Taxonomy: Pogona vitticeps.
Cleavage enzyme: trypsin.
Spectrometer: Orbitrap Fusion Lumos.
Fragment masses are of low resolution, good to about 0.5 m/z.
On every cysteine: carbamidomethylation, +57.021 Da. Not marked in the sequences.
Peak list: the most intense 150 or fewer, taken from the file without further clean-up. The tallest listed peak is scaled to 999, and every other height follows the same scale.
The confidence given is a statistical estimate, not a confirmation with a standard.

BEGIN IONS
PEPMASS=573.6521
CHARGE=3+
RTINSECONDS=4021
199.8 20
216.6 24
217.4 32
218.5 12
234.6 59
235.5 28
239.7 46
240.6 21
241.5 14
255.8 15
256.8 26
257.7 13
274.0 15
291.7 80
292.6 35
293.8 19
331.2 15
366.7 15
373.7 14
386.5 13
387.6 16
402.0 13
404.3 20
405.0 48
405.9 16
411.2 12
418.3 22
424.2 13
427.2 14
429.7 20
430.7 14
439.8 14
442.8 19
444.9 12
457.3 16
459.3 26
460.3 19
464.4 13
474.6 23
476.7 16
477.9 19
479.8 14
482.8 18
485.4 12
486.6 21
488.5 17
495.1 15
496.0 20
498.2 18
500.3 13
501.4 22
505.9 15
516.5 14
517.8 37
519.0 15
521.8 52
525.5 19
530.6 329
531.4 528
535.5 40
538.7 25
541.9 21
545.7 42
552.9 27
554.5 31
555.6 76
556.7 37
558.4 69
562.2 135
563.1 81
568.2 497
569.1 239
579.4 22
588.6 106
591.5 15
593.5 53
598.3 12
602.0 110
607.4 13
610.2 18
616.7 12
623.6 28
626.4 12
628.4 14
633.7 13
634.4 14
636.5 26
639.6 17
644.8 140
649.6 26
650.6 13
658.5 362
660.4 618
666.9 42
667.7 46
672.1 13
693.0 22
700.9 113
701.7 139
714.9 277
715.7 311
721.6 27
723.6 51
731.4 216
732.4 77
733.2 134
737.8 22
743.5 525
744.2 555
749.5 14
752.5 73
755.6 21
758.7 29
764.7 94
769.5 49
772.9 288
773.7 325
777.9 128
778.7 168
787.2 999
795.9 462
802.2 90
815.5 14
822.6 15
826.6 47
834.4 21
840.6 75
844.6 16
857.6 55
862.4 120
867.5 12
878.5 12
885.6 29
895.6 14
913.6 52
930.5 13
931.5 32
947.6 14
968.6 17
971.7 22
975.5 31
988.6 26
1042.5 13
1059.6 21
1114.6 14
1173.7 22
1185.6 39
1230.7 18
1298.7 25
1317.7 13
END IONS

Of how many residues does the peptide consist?
16 residues.

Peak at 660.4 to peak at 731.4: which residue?
The difference is 71.0, which corresponds to alanine (A), residue mass 71.0.

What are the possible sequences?
* VRMSADAMLRALLGSK: 99%

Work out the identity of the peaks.
y10 2+ 530.6, y6 588.6, b11 2+ 602.0, y12 2+ 623.6, b12 2+ 658.5, b6 660.4, y13 2+ 666.9, b13 2+ 714.9, b7 731.4, b14 2+ 743.5, b15-H2O 2+ 777.9, b15 2+ 787.2, y8 857.6, b8 862.4, b9 975.5, y9 988.6, y10 1059.6

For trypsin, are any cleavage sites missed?
Yes; the enzyme missed 2, after R2 and R10.